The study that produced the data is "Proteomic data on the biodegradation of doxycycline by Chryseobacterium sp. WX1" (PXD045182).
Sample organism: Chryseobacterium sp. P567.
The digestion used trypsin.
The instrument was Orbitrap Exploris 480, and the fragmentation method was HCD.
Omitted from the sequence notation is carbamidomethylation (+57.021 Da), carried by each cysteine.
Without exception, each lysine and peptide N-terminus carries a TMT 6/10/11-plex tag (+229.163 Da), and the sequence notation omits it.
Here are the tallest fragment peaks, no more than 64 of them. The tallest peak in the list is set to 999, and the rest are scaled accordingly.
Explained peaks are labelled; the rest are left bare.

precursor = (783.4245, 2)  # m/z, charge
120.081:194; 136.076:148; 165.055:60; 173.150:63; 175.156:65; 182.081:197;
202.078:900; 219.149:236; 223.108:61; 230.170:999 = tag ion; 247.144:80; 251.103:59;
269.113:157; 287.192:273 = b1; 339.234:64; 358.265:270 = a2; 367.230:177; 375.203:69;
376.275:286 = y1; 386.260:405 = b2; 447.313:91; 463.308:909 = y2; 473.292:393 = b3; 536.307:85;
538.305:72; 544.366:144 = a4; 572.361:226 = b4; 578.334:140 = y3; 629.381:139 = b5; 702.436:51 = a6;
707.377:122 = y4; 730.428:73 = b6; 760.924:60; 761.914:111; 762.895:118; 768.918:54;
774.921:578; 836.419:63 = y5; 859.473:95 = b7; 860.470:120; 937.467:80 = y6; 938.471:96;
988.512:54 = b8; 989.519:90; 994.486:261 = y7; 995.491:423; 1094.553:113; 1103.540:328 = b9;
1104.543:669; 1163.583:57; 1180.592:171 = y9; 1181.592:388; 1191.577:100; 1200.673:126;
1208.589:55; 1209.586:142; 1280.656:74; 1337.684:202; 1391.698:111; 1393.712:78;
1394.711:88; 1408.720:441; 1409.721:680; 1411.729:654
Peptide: GVSVGTEEDSK
Certainty: 99%
Modifications: only the fixed ones; Chemical formula: C60[13C]8H114N14[15N]2O25; Theoretical neutral mass: 1564.8350 Da; Precursor error: -0.4 ppm; Matched intensity: 39%; Neutral mass: 1564.834 Da